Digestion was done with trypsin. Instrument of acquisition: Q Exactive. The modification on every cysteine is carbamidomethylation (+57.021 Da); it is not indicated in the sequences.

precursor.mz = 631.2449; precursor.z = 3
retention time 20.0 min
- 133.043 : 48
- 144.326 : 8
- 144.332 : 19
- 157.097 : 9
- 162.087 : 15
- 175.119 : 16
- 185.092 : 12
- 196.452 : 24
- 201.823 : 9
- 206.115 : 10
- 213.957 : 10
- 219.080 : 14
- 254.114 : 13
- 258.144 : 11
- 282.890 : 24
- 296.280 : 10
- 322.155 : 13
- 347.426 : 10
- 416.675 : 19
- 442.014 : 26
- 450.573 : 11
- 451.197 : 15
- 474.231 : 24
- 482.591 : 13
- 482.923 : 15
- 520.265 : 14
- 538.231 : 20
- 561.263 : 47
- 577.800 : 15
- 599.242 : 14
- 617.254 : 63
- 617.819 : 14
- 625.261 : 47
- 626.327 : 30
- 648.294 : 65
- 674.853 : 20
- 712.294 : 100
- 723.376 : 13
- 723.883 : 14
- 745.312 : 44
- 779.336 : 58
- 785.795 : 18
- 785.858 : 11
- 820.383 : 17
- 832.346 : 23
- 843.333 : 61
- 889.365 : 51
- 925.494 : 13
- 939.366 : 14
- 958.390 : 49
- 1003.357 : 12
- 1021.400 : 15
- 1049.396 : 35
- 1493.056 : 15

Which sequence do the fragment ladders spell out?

The precursor m/z of 631.2449 at charge 3+ translates to a neutral mass of 1890.713 Da.

The y series is read from the C-terminus and starts from water plus a proton (19.018):
y1 175.119: +156.101 = R
y2 322.155: +147.036 = M(+15.99)
y3 451.197: +129.042 = E
y4 538.231: +87.034 = S
y5 625.261: +87.030 = S
y6 712.294: +87.033 = S
y7 843.333: +131.039 = M
y8 1003.357: +160.024 = C(+57.02)
Delta (MH+ - last y): 888.36 = a gap (residues unknown)

b series from the N-terminal end, starting value H+ (1.007):
b ion 617.254: +616.247 = a gap (residues unknown)
b ion 745.312: +128.058 = Q
b ion 832.346: +87.034 = S
b ion 889.365: +57.019 = G
b ion 1049.396: +160.031 = C(+57.02)

From these steps alone: (616.247 Da)QSGCMSSSEM[+15.9949]R.

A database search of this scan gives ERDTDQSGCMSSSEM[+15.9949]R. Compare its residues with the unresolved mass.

- ERDTD: calculated 616.245, observed 616.247
Peptide mass: 1890.714 Da (calculated).

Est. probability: 99%
What each peak is: y1 (175.119); y2 (322.155); y3 (451.197); y4 (538.231); y5 (625.261); y6 (712.294); y7 (843.333); y8 (1003.357); b5 (617.254); b6 (745.312); b7 (832.346); b7 2+ (416.675); b8 (889.365); b9 (1049.396); b14 2+ (785.795); y4-CH4SO (474.231); y5-CH4SO (561.263); y6-CH4SO (648.294); y7-CH4SO (779.336); y8-CH4SO (939.366); b5-H2O (599.242); a9 (1021.400); internal-MS (219.080); immonium C(cam) (133.043)